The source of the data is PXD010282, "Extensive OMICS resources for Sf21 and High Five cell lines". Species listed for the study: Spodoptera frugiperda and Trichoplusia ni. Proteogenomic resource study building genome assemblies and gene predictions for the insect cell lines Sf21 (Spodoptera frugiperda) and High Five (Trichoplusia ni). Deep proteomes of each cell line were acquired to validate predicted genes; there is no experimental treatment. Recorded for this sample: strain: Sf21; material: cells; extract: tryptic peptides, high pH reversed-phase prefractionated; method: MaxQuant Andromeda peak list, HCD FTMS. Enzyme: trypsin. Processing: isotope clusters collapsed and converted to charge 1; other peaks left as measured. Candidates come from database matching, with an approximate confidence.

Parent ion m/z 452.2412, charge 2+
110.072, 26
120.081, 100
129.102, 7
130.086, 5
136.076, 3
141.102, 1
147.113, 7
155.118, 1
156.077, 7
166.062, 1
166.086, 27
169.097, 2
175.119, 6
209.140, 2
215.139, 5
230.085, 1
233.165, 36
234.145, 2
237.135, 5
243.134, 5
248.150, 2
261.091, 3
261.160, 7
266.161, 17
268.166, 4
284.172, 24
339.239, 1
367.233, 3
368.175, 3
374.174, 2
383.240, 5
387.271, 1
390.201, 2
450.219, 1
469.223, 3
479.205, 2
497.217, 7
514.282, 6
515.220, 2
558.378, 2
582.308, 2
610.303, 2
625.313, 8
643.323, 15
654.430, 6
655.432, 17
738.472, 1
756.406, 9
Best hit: FLEMVHK, high
Mods: none; Theoretical neutral mass: 902.4684 Da; Precursor error: -0.6 ppm; Share of listed intensity explained: 75%; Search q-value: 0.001; Measured neutral mass: 902.468 Da
Interpreted peaks: y1 +K 147.113; y2 +H 284.172; y3 +V 383.240; y4 +M 514.282; y5 +E 643.323; y6 +L 756.406; b2 +FL 261.160; b3 +E 390.201; y1-H2O 129.102; y1-NH3 130.086; y2-H2O 266.161; y5-H2O 625.313; a2 233.165; int. VH-CO 209.140; int. LE-CO 215.139; int. VH 237.135; int. LE 243.134; int. EM 261.091; int. MVH 368.175; int. LEM 374.174; int. EMVH 497.217; immonium H 110.072; immonium F 120.081